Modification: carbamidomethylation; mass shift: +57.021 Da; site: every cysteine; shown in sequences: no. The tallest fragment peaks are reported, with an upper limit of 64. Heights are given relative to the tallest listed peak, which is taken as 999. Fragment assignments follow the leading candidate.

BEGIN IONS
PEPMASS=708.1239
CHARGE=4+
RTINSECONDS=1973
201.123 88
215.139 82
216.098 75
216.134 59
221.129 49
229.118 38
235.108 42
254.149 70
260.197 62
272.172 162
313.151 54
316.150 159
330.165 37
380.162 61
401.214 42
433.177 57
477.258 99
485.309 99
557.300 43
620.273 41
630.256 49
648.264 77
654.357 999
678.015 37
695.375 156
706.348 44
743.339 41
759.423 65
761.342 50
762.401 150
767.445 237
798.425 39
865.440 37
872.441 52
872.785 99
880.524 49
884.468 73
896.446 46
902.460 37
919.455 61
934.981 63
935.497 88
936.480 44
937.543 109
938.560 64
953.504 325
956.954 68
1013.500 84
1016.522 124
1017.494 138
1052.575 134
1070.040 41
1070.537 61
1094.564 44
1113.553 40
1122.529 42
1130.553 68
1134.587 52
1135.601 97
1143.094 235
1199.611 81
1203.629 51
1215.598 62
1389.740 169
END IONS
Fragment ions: 260.197 = y2 +IK; 1016.522 = y8; 1389.740 = y11 +PYL; 695.375 = y11^2; 759.423 = y12^2 +K; 884.468 = y14^2 +SY; 934.981 = y15^2 +T; 678.015 = y16^3 +Y; 1094.564 = y18^2 +GV; 1143.094 = y19^2 +P; 762.401 = y19^3; 872.441 = y22^3 +DSK; 215.139 = b2 +TL; 330.165 = b3 +D; 798.425 = b8; 1134.587 = y19-NH3^2; 254.149 = int. PGV; 316.150 = int. LDS
Proposed peptides:
1) TLDSKPGVYTSYKPYLNRDEEIIK, probability 90%
Calculated mass: 2828.4596 Da | Intensity explained: 27% | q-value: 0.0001 | Organism: Homo sapiens

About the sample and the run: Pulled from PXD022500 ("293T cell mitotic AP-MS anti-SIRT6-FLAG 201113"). The sample under study is from Homo sapiens. The sample: strain: HEK293T; material: cells; treatment: paclitaxel (mitotic arrest); time: mitosis; medium: DMEM with 10% fetal bovine serum; extract: anti-FLAG immunoprecipitation, in-gel digest. Proteins were subjected to digestion with trypsin. Instrument used: Q Exactive HF. Fragmentation used: HCD.